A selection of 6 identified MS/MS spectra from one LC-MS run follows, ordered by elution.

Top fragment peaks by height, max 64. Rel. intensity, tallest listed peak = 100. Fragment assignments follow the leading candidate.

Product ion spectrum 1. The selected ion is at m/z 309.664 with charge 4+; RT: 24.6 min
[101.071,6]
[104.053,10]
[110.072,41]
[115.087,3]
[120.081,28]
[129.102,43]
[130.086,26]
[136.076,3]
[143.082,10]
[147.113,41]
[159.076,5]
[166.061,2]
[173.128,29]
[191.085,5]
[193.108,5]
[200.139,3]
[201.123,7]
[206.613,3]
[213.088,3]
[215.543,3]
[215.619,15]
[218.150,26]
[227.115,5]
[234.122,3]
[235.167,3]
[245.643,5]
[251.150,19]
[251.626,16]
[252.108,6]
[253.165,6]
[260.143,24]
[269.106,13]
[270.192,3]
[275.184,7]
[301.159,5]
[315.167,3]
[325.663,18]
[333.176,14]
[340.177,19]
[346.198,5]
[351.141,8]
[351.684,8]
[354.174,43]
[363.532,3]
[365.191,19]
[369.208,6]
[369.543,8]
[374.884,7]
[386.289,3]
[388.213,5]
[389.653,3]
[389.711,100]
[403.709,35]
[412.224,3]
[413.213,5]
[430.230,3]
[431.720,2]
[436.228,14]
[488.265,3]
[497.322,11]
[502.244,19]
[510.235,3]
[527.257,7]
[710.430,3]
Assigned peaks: 147.113 y1 +K | 218.150 y2 +A | 333.176 y3 +D | 430.230 y4 +P | 215.619 y4++ | 325.663 b5++ | 354.174 b6++ +G | 403.709 b7++ +V | 129.102 y1-H2O | 130.086 y1-NH3 | 200.139 y2-H2O | 201.123 y2-NH3 | 315.167 y3-H2O | 206.613 y4-H2O++ | 227.115 b2-NH3 | 120.081 imm F
Assignment: SRFCRGVPDAK
Confidence: very strong, 99%
Alternative assignments: none close

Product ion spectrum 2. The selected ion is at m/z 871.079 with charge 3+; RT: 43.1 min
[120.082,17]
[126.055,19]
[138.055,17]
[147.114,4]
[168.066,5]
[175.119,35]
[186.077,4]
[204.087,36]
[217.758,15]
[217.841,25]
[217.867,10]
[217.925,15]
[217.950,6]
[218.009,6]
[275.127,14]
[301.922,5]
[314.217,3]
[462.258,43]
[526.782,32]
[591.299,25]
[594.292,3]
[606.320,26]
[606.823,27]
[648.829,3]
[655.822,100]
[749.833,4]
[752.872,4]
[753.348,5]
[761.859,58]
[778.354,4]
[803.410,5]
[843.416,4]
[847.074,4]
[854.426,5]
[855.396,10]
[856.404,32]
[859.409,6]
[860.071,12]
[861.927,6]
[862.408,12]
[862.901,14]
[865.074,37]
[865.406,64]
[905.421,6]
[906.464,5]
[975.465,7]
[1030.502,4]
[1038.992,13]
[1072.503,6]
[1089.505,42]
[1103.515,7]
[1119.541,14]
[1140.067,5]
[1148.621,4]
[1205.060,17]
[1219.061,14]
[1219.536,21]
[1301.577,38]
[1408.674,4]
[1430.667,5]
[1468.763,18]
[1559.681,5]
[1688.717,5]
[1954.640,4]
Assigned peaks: 175.119 y1 +R | 462.258 y4 +SSI | 526.782 y9++ | 591.299 y10++ +E | 655.822 y11++ +E | 761.859 y13++ +PD | 905.421 y16++ +TGE | 1089.505 b9 | 1301.577 b11 +PD | 1559.681 b13 +EE | 1688.717 b14 +E | 1219.061 b21++ | 906.464 y8-NH3 | 753.348 y13-NH3++ | 1038.992 y18-NH3++ | 865.074 precursor-H2O+++ | 865.406 precursor-NH3+++ | 120.082 imm F
Assignment: FNQQQRTGEPDEEEGTFRSSIR
Confidence: strong, 90%
Alternative assignments: none close

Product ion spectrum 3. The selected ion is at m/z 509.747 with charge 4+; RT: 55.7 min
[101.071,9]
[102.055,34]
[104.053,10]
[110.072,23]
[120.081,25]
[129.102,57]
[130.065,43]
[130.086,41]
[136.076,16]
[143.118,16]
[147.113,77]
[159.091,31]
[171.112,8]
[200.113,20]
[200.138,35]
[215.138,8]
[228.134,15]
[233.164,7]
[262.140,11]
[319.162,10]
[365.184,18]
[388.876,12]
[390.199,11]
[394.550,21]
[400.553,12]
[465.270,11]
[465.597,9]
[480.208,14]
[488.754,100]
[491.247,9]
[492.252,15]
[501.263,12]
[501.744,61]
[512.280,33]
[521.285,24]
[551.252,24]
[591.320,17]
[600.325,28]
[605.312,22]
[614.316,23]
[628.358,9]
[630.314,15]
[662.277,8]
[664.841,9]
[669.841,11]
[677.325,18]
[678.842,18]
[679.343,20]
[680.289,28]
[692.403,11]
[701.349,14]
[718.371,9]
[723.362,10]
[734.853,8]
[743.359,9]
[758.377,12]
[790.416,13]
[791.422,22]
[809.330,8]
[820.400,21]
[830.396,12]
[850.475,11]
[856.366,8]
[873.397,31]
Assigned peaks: 147.113 y1 +K | 365.184 y3 +SM | 480.208 y4 +D | 551.252 y5 +A | 680.289 y6 +E | 809.330 y7 +E | 521.285 b8++ | 614.316 b9++ +W | 678.842 b10++ +E | 743.359 b11++ +E | 129.102 y1-H2O | 130.086 y1-NH3 | 662.277 y6-H2O | 512.280 b8-H2O++ | 605.312 b9-H2O++ | 669.841 b10-H2O++ | 734.853 b11-NH3++ | 102.055 a1 | 215.138 a2 | 101.071 imm Q | 104.053 imm M | 120.081 imm F | 159.091 imm W | 679.343 b10++ 13C
Assignment: EIRPFRQNWEEADSMK
Confidence: strong, 90%
Alternative assignments: none close

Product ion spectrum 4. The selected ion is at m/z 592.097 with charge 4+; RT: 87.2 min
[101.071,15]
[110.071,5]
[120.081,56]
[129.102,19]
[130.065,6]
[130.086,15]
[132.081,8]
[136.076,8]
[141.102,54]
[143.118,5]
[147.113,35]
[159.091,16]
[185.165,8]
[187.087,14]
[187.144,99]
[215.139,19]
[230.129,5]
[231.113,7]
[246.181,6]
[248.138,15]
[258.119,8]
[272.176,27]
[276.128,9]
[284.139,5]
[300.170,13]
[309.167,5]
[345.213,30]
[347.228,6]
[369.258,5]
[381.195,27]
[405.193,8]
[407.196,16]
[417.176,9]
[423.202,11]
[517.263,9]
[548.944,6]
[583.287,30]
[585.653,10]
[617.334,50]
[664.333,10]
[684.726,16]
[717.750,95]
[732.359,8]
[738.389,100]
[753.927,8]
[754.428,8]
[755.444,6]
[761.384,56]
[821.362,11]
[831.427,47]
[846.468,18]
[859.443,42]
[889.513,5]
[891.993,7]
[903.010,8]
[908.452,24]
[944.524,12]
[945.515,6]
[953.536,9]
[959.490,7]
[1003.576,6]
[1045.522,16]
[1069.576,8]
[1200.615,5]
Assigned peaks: 147.113 y1 +K | 246.181 y2 +V | 347.228 y3 +T | 891.993 y16++ | 684.726 y18+++ +IR | 717.750 y19+++ +V | 755.444 y20+++ +I | 215.139 b2 +TI | 953.536 b17++ | 129.102 y1-H2O | 130.086 y1-NH3 | 944.524 b17-H2O++ | 187.144 a2 | 101.071 imm Q | 120.081 imm F
Assignment: TIVIRPPFLRPEVSDGQITVK
Confidence: strong, 90%
Alternative assignments: none close
Probable second peptide in the scan: QFFPFGDPTK (2+), giving 345.213 y3 | 423.202 b3 | 517.263 y5 | 664.333 y6 | 761.384 y7 | 908.452 y8

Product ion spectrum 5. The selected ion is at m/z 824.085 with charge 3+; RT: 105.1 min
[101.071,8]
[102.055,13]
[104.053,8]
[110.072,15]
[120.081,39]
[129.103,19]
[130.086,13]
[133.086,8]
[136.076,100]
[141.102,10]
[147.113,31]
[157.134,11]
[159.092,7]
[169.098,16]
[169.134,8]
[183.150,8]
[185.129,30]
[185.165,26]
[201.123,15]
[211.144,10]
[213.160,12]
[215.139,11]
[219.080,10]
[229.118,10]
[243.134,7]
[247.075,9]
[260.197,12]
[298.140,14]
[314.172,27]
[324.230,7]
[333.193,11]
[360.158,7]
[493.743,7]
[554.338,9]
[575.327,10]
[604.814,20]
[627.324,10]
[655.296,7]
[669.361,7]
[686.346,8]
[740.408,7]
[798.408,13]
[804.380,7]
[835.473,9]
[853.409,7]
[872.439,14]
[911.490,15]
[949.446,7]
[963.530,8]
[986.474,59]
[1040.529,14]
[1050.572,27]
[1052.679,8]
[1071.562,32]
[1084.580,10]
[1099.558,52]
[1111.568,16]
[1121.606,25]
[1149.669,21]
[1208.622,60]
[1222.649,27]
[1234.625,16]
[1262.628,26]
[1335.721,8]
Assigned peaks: 147.113 y1 +K | 260.197 y2 +L | 554.338 y4 +FF | 669.361 y5 +D | 798.408 y6 +E | 911.490 y7 +L | 1040.529 y8 +E | 1111.568 y9 +A | 1208.622 y10 +P | 604.814 y10++ | 686.346 y11++ +Y | 247.075 b2 +DM | 360.158 b3 +I | 872.439 b8 | 986.474 b9 +N | 493.743 b9++ | 1099.558 b10 +I | 1262.628 b11 +Y | 129.103 y1-H2O | 130.086 y1-NH3 | 219.080 a2 | 1071.562 a10 | 1234.625 a11 | 141.102 int. PA-CO | 169.098 int. PA | 215.139 int. EL-CO | 243.134 int. EL | 298.140 int. PAE | 314.172 int. AEL | 655.296 int. PAELED | 102.055 imm E | 104.053 imm M | 120.081 imm F | 136.076 imm Y
Assignment: DMIIRGGENIYPAELEDFFLK
Confidence: very strong, 99%
Alternative assignments: none close

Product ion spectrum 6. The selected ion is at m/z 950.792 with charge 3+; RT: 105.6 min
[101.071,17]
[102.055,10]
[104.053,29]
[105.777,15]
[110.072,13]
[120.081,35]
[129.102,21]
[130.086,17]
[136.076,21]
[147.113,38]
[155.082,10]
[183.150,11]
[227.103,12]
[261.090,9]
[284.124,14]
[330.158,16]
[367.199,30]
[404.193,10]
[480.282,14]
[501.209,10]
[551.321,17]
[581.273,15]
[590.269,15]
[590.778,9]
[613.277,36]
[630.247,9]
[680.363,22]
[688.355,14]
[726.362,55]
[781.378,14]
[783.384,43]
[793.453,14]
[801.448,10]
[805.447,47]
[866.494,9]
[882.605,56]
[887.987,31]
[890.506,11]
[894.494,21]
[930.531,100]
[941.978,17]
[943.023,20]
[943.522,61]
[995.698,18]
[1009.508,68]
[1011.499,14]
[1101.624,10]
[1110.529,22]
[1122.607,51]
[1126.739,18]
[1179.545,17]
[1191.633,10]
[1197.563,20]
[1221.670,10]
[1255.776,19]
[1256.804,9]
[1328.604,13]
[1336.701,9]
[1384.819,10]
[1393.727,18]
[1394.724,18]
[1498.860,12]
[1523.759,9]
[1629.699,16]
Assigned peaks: 147.113 y1 +K | 367.199 y3 +GY | 480.282 y4 +L | 551.321 y5 +A | 680.363 y6 +E | 793.453 y7 +L | 894.494 y8 +T | 1122.607 y10 +LD | 1221.670 y11 +V | 1336.701 y12 +D | 1393.727 y13 +G | 330.158 b2 +[Acetyl]-MR | 613.277 b5 +GPE | 726.362 b6 +L | 783.384 b7 +G | 1110.529 b10 +PET | 1197.563 b11 +S | 1328.604 b12 +M | 1629.699 b15 +EGD | 129.102 y1-H2O | 130.086 y1-NH3 | 688.355 y13-H2O++ | 1179.545 b11-H2O | 155.082 int. GP | 227.103 int. PE | 261.090 int. ME | 284.124 int. GPE | 102.055 imm E | 104.053 imm M | 136.076 imm Y | 1394.724 y13 13C
Assignment: [Acetyl]-MRGPELGPETSMEGDVLDTLEALGYK
Confidence: very strong, 99%
Alternative assignments: none close

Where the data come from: The specimen is from Mus musculus. Sample conditions: strain: C57BL/10J; extract: SDS lysate, MED FASP LysC and trypsin digest. The sample was digested using trypsin. The spectra come from Q Exactive HF, and fragmentation was by HCD.